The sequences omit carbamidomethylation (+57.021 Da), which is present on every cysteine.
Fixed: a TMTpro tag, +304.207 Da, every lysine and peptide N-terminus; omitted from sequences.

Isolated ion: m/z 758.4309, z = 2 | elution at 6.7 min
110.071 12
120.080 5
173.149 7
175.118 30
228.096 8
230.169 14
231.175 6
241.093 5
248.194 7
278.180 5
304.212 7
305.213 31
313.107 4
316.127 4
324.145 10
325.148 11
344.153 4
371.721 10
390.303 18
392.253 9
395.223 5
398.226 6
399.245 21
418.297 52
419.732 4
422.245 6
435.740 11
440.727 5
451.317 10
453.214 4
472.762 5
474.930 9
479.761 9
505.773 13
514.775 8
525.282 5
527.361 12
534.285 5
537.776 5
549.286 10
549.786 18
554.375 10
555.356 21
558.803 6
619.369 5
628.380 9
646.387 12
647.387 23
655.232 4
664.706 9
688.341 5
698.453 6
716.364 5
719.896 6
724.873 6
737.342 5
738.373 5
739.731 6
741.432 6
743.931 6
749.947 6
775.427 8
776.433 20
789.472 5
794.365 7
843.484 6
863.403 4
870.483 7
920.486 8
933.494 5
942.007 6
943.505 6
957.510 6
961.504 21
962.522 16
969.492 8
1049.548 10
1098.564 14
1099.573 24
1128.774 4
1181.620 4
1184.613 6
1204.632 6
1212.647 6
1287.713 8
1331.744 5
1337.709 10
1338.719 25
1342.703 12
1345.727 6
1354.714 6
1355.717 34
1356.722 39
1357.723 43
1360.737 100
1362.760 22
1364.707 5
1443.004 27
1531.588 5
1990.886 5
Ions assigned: y1 = 175.118, y6 = 646.387, y7 = 775.427, y8 = 961.504, y9 = 1098.564, y9++ = 549.786, b1 = 418.297, b2 = 555.356, b3 = 741.432, b4 = 870.483, b5 = 957.510, b6++ = 514.775, y6-H2O = 628.380, y8-H2O = 943.505, b6-H2O++ = 505.773, b7-H2O++ = 549.286, a1 = 390.303, a2 = 527.361, imm. H = 110.071, whole tag = 305.213
Rank 1: IHWESASLLR (very high, 99%)
Modified residues: only the fixed ones | Chemical formula: C63[13C]7H111N17[15N]2O18 | Explained intensity: 27% | Bond coverage: 7 of 9 | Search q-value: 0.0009 | Protein: Complement C3 (C3, P01024) | Precursor neutral mass: 1514.847 Da

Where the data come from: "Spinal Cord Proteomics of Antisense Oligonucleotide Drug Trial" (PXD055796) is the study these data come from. Sampled organism(s): Homo sapiens. Conditions of this sample: run type: fraction series; material: spinal cord tissue; extract: high-pH reversed-phase peptide fraction; fraction: 06. The digest was prepared with trypsin. The measurements used Orbitrap Astral as the mass spectrometer and HCD for fragmentation.